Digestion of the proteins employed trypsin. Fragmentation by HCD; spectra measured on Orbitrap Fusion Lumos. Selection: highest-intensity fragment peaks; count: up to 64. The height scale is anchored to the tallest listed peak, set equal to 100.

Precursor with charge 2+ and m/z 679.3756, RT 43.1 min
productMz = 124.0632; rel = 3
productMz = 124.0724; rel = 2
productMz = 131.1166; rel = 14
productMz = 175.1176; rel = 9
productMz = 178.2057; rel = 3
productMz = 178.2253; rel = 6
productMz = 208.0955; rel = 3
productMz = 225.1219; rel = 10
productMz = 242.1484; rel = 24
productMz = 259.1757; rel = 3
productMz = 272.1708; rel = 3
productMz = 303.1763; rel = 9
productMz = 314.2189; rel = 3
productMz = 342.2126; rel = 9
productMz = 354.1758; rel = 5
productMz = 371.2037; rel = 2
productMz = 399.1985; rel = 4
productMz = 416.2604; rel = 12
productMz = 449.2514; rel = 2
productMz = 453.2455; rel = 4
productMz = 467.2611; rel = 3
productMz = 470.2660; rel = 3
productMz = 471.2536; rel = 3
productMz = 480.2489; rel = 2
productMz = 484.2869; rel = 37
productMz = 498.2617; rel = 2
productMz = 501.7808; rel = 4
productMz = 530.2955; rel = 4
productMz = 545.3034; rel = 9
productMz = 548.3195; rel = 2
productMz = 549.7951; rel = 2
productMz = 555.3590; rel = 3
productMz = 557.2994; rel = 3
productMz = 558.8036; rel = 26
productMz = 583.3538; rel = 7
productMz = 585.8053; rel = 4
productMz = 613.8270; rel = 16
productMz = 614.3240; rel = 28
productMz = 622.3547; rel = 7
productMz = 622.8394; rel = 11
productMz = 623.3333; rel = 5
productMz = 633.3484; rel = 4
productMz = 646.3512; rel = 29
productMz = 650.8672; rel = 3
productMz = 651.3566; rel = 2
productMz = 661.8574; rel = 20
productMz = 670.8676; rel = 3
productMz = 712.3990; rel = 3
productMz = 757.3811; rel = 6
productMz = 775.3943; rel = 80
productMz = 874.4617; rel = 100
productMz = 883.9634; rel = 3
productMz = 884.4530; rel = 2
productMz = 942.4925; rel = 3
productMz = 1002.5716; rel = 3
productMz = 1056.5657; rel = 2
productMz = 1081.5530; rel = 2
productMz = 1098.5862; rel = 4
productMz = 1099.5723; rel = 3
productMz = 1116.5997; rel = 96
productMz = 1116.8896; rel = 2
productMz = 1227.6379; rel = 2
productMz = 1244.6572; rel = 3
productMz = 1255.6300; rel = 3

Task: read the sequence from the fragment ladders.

Precursor: m/z 679.3756; charge: 2+; neutral mass: 1356.737 Da.

y ions: C-terminus first, starting mass water plus a proton (19.018):
y1 175.1176: +156.0998 = R
y2 303.1763: +128.0587 = Q
y3 416.2604: +113.0841 = L/I
y4 545.3034: +129.0430 = E
y5 646.3512: +101.0478 = T
y6 775.3943: +129.0431 = E
y7 874.4617: +99.0674 = V
y ion 1116.5997: +242.1380 = a mass that would fit E + L/I, or K + N
y ion 1244.6572: +128.0575 = Q
MH+ - last y ion: 113.09 = L/I

Take a proton (1.007) as the start and read the b series from the N-terminus:
b2 242.1484: +241.1411 = a mass that would fit L/I + Q
b ion 484.2869: +242.1385 = a mass that would fit E + L/I, or K + N
b ion 583.3538: +99.0669 = V
b ion 712.3990: +129.0452 = E
b ion 942.4925: +230.0935 = a mass that would fit E + T, or M + V
Taking water and the last b ion from MH+ leaves 397.24 = a gap, not read here

Partial sequence: LQ<242.1385>VETELQR. Each L may be isoleucine.

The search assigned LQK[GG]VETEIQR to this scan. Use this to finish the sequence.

242.1385 = K[GG] (calculated 242.138)
Whole peptide: calculated 1356.736 Da, measured 1356.737.

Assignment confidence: 99%
Fragment assignments: y1 (175.1176); b2-NH3 (225.1219); b2 (242.1484); y2 (303.1763); internal K[GG]V-CO (314.2189); internal K[GG]V (342.2126); internal QK[GG] (371.2037); y3 (416.2604); internal K[GG]VE-H2O (453.2455); b3-NH3 (467.2611); internal K[GG]VE (471.2536); b3 (484.2869); y4 (545.3034); y8-H2O++ (549.7951); a4 (555.3590); y8++ (558.8036); b4 (583.3538); y9-H2O++ (613.8270); y9-NH3++ (614.3240); y5 (646.3512); precursor-NH3++ (670.8676); b5 (712.3990); y6-H2O (757.3811); y6 (775.3943); y7 (874.4617); b7 (942.4925); y8-H2O (1098.5862); y8-NH3 (1099.5723); y8 (1116.5997); y9-NH3 (1227.6379); y9 (1244.6572)